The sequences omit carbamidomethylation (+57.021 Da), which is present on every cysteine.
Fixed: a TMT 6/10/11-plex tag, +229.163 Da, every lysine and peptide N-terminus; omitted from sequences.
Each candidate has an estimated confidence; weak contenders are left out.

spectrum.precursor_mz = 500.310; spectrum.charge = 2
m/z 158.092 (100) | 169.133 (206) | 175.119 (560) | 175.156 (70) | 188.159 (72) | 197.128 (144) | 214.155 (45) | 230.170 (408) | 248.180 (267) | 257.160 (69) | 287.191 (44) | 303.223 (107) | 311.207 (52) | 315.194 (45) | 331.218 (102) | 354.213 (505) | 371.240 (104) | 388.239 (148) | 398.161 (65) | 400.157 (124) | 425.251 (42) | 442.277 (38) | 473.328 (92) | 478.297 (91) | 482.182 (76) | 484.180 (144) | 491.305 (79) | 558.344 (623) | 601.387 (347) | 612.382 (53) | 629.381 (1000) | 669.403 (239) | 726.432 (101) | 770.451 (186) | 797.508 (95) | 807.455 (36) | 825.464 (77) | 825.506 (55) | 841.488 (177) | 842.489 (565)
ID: TGLGAPVR
Posterior probability: 98%
Calculated monoisotopic mass: 998.6076 Da
Intensity explained: 71%
Bonds covered: 6 of 7
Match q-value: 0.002
Organism: Mus musculus
Observed mass: 998.605 Da
Order not shown by the fragments: L3-G4
Ion assignments: 158.092: y1-NH3 | 169.133: int. PV-CO | 175.119: y1 | 197.128: int. PV | 230.170: tag ion | 257.160: y2-NH3 | 303.223: a1 | 331.218: b1 | 354.213: y3-NH3 | 371.240: y3 | 388.239: b2 | 425.251: y4-NH3 | 442.277: y4 | 473.328: a3 | 491.305: precursor-H2O²⁺ | 558.344: b4 | 601.387: a5 | 612.382: y6 | 629.381: b5 | 669.403: y7 | 726.432: b6 | 797.508: a7 | 825.506: b7

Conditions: The sample derives from Mus musculus. The sample was digested using trypsin. The instrument used was Orbitrap Fusion Lumos.